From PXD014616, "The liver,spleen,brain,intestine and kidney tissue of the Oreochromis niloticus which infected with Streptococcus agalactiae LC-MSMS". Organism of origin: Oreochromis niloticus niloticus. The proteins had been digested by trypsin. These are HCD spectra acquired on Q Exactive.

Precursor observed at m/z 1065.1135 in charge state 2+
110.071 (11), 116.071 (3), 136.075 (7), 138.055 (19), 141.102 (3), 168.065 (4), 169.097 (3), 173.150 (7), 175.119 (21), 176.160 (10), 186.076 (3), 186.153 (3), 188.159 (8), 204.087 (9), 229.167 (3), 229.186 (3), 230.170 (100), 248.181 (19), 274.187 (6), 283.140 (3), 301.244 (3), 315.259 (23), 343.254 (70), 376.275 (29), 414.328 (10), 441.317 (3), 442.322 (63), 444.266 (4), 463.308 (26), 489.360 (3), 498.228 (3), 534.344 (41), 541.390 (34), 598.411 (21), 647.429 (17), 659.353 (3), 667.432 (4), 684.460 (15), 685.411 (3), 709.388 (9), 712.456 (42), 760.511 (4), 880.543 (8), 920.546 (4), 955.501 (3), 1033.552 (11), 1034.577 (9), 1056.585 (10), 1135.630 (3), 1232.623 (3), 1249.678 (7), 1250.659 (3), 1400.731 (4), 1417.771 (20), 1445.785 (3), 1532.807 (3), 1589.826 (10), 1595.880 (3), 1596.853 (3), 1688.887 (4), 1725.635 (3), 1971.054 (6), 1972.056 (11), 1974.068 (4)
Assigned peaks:
  376.275 y(1)
  463.308 y(2)
  534.344 y(3)
  647.429 y(4)
  760.511 y(5)
  920.546 y(6)
  1034.577 y(7)
  1135.630 y(8)
  1249.678 y(9)
  1417.771 y(11)
  709.388 y(11)^2
  343.254 b(1)
  442.322 b(2)
  541.390 b(3)
  598.411 b(4)
  712.456 b(5)
  880.543 b(7)
  1595.880 b(13)
  1400.731 y(11)-NH3
  315.259 a(1)
  414.328 a(2)
  684.460 a(5)
  141.102 PA-CO internal
  169.097 PA internal
  283.140 NPA internal
  498.228 PANTN internal
  230.170 cleaved tag
Putative IDs:
1) [+229.1629]-LVVGNPANTNC[+57.0215]LIASK[+229.1629] (confidence 99%)
Molecular formula: C87[13C]8H163N23[15N]2O27S
Mass error: +2.1 ppm
Explained intensity: 71%
Cleavages seen: 14 of 15
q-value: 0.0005
Observed mass: 2128.212 Da
Peptide ends: one end was not made by the enzyme
Order taken from the database: P6-A7